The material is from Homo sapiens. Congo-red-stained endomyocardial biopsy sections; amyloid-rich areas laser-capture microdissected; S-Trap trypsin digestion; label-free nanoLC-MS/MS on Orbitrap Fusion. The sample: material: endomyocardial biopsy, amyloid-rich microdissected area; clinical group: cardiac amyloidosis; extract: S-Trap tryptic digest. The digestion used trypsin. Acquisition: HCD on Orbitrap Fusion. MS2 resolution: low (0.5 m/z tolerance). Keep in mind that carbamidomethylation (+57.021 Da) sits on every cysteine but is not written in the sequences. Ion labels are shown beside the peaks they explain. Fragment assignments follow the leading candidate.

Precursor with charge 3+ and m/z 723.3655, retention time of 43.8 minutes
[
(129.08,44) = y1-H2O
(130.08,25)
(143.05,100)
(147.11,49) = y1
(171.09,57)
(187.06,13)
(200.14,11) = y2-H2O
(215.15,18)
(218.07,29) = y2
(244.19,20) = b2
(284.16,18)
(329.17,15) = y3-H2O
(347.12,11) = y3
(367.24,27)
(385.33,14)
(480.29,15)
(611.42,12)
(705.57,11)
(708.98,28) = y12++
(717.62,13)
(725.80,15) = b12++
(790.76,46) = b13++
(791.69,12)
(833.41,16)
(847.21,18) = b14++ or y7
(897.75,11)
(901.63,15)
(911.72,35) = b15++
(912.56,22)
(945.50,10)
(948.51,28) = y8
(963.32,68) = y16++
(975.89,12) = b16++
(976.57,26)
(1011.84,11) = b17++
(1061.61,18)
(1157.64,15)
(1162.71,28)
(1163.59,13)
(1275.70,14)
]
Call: TK(me)YETDAIQRTEELEEAK
Estimated confidence: high, 85%
PTMs: methylation on K2
Chemical formula: C92H150N24O36
Monoisotopic mass: 2167.0645 Da
Precursor mass error: +4.7 ppm
Bonds covered: 8 of 17